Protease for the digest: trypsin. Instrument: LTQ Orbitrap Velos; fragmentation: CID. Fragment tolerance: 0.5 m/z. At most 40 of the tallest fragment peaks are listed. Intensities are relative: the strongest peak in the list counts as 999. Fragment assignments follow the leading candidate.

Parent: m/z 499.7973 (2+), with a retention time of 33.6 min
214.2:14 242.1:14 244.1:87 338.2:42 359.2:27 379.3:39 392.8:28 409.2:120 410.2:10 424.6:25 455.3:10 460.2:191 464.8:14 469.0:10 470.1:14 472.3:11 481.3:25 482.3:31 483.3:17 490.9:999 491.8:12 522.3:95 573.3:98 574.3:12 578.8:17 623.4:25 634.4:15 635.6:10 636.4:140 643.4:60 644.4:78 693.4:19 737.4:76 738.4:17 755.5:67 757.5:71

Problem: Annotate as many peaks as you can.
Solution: 244.1 (y2 +PK) | 359.2 (y3 +D) | 460.2 (y4 +T) | 573.3 (y5 +I) | 644.4 (y6 +A) | 757.5 (y7 +I) | 379.3 (y7++) | 755.5 (b7) | 338.2 (b3-NH3) | 409.2 (b4-NH3) | 522.3 (b5-NH3) | 623.4 (b6-NH3) | 737.4 (b7-H2O) | 490.9 (precursor-H2O++) | 410.2 (b4-NH3 isotope) | 574.3 (y5 isotope)

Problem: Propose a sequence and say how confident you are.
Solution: QIIAITDPK 99%

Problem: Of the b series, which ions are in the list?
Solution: b7.